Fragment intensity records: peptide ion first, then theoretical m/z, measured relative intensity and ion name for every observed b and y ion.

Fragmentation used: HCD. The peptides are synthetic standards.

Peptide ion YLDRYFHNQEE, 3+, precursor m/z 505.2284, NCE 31
<peaks>
148.06|750 = y1+
274.64|10 = b4++
277.10|20 = y2+
277.15|120 = b2+
392.18|20 = b3+
498.24|410 = b7++
519.20|20 = y4+
548.28|80 = b4+
555.26|930 = b8++
561.75|30 = y8++
619.29|1000 = b9++
656.26|30 = y5+
675.81|410 = y10++
683.81|420 = b10++
711.35|50 = b5+
858.41|190 = b6+
995.47|170 = b7+
1109.52|60 = b8+
</peaks>

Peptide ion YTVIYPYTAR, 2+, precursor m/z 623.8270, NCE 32
<peaks>
175.12|80 = y1+
246.16|10 = y2+
265.12|250 = b2+
304.16|70 = y5++
364.19|120 = b3+
385.70|80 = y6++
477.27|50 = b4+
510.27|40 = y4+
607.32|890 = y5+
770.38|1000 = y6+
883.47|680 = y7+
982.54|430 = y8+
1083.58|80 = y9+
</peaks>

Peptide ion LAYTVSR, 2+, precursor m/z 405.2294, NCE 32
<peaks>
175.12|160 = y1+
185.13|280 = b2+
262.15|90 = y2+
313.17|10 = y5++
361.22|250 = y3+
462.27|580 = y4+
625.33|1000 = y5+
696.37|500 = y6+
</peaks>